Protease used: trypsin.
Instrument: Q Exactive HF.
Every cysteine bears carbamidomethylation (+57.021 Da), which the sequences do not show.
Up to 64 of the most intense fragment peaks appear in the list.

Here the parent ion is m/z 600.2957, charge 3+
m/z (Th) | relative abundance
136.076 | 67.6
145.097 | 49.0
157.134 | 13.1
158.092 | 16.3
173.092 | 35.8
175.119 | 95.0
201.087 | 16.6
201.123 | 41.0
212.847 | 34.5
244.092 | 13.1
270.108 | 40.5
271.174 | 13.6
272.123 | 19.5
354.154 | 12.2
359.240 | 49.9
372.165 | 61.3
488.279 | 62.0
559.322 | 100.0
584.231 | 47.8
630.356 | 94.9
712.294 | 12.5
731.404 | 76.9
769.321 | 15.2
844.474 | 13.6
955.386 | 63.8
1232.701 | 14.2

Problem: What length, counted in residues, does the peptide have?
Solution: The peptide has 18 residues.

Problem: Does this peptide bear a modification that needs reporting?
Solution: No modification to report.

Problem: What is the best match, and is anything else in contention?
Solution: YAHPGDAGADLTAAEALR
Probability correct: 0.99

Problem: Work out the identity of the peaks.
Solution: 136.076 is imm(Y); 145.097 is internal-TA-CO; 158.092 is y1-NH3; 173.092 is internal-TA; 175.119 is y1; 201.087 is internal-AE; 244.092 is internal-GDA; 270.108 is internal-PGD; 271.174 is y2-NH3; 272.123 is internal-AAE; 354.154 is b3-H2O; 359.240 is y3; 372.165 is b3; 488.279 is y4; 559.322 is y5; 630.356 is y6; 712.294 is b7; 731.404 is y7; 769.321 is b8; 844.474 is y8; 955.386 is b10

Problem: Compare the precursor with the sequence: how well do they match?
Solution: Theoretical m/z 600.2955; mass error +0.4 ppm.

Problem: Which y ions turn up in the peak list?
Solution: y1, y3, y4, y5, y6, y7 and y8.

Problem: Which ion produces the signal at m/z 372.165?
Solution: The annotation at m/z 372.165 is b3, which stands for the first 3 residues (YAH), charge 1+.

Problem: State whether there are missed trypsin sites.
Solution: No missed cleavages.